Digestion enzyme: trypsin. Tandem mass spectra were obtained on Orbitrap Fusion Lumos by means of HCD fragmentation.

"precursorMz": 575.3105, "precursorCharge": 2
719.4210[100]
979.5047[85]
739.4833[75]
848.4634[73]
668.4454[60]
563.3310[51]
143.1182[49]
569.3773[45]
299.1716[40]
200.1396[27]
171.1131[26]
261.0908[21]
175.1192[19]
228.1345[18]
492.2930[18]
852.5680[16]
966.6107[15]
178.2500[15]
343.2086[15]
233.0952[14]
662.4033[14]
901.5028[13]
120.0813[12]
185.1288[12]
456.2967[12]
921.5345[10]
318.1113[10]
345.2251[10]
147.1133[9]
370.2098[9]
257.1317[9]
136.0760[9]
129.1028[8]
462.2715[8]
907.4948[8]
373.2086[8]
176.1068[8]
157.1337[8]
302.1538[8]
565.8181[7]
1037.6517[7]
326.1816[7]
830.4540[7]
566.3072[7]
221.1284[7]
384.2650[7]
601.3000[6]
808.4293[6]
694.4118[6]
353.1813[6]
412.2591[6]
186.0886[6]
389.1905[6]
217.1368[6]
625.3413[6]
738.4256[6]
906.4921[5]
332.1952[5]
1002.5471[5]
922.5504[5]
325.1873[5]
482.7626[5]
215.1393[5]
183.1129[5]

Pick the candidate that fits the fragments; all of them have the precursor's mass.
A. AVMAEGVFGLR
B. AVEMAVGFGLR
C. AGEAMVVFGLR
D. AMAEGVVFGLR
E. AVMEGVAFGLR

Best fit: E

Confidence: confident
Fragment matches: y1+ = 175.1192 | y3+ = 345.2251 | y4+ = 492.2930 | y5+ = 563.3310 | y6+ = 662.4033 | y7+ = 719.4210 | y8+ = 848.4634 | y9+ = 979.5047 | b2+ = 171.1131 | b3+ = 302.1538 | y8-H2O+ = 830.4540 | a2+ = 143.1182 | precursor-H2O++ = 566.3072 | int GVA = 228.1345 | int ME-CO = 233.0952 | int ME = 261.0908 | int MEG = 318.1113 | Imm-F = 120.0813
Probably mixed in: IANLAVIIPAR/2 at m/z 575.87, with b2+ = 185.1288 | b3+ = 299.1716 | y3+ = 343.2086 | b4+ = 412.2591 | y4+ = 456.2967 | y5+ = 569.3773 | y6+ = 668.4454 | y7+ = 739.4833 | y8+ = 852.5680 | y9+ = 966.6107 | y10+ = 1037.6517